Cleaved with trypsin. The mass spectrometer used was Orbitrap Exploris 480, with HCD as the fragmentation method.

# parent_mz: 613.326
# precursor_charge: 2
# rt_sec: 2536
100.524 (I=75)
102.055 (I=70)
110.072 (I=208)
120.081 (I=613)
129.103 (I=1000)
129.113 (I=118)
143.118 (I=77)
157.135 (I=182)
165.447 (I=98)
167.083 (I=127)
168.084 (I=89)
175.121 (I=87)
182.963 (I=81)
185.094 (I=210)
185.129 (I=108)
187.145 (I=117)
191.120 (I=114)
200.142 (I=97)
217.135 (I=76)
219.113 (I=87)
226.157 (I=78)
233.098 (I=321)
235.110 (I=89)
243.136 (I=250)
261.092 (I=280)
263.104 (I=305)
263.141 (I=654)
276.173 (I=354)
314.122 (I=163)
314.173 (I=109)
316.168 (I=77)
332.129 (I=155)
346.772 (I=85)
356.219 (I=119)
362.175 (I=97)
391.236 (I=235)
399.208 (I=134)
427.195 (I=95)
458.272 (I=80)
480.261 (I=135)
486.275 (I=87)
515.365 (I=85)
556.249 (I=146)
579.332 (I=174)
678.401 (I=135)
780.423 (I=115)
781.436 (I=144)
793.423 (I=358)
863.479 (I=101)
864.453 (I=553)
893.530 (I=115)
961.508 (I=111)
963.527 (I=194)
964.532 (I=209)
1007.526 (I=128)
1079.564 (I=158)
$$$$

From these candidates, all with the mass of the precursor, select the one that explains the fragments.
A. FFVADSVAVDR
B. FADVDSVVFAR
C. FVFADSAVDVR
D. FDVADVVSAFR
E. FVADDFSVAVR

D, which is FDVADVVSAFR. b and y ions matched: 1 for A, 5 for B, 1 for C, 9 for D and 3 for E.

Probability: 90%
Peak assignments: imm. F 120.081, y_1 175.121, a_2 235.110, b_2 263.104, DVV internal 314.173, b_3 362.175, y_4 480.261, y_5 579.332, y_6 678.401, y_7 793.423, y_8 864.453, y_9 963.527, y_9 iso1 964.532